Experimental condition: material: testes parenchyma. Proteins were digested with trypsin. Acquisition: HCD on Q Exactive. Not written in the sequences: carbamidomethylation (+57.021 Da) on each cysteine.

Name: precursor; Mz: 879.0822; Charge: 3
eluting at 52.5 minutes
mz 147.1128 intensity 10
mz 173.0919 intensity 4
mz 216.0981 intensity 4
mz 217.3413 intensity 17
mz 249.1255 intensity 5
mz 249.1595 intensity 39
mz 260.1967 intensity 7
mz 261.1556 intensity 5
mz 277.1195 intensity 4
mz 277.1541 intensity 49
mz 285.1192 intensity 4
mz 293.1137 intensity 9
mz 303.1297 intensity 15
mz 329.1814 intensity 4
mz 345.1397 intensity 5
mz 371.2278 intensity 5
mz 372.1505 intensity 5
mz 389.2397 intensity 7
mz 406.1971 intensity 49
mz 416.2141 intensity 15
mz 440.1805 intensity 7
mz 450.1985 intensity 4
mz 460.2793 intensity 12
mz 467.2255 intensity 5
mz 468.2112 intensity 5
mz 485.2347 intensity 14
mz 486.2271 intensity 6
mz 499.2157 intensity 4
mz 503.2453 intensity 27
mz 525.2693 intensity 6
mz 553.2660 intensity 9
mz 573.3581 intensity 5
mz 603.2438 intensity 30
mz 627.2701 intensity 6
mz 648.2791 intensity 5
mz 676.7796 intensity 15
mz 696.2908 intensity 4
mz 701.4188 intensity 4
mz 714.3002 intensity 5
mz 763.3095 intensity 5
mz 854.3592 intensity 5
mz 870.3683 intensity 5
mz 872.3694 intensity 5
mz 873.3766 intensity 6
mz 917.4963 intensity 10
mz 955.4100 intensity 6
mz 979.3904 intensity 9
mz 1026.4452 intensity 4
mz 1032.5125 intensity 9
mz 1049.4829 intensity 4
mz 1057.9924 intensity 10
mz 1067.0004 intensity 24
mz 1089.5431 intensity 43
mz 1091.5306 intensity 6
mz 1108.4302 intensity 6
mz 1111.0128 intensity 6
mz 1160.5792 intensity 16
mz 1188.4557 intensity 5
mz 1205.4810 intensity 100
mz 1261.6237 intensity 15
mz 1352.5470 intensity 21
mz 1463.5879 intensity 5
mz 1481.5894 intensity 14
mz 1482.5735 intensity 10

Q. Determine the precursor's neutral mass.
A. Using (m/z − 1.00728) × 3, the mass is 2634.225 Da.

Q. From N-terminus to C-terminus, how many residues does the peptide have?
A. 26 residues in total.

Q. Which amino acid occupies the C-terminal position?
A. Lysine, K.

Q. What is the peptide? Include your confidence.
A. SSQLSPGTNEQSSATAGDSEQIAELK
Confidence: 99%

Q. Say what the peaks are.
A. 147.1128 y1 | 260.1967 y2 | 389.2397 y3 | 460.2793 y4 | 573.3581 y5 | 701.4188 y6 | 917.4963 y8 | 1032.5125 y9 | 1089.5431 y10 | 1160.5792 y11 | 1261.6237 y12 | 1067.0004 y21²⁺ | 303.1297 b3 | 416.2141 b4 | 503.2453 b5 | 371.2278 y3-H2O | 1057.9924 y21-H2O²⁺ | 285.1192 b3-H2O | 485.2347 b5-H2O | 329.1814 int(SQL) | 345.1397 int(TNE) | 372.1505 int(NEQ) | 499.2157 int(PGTNE) | 627.2701 int(PGTNEQ)
Probably co-isolated: IYEFPETDDEEENK (2+, m/z 879.37): 261.1556 y2 | 277.1541 b2 | 406.1971 b3 | 553.2660 b4 | 648.2791 y5 | 763.3095 y6 | 979.3904 y8 | 1108.4302 y9 | 1205.4810 y10 | 1352.5470 y11 | 1481.5894 y12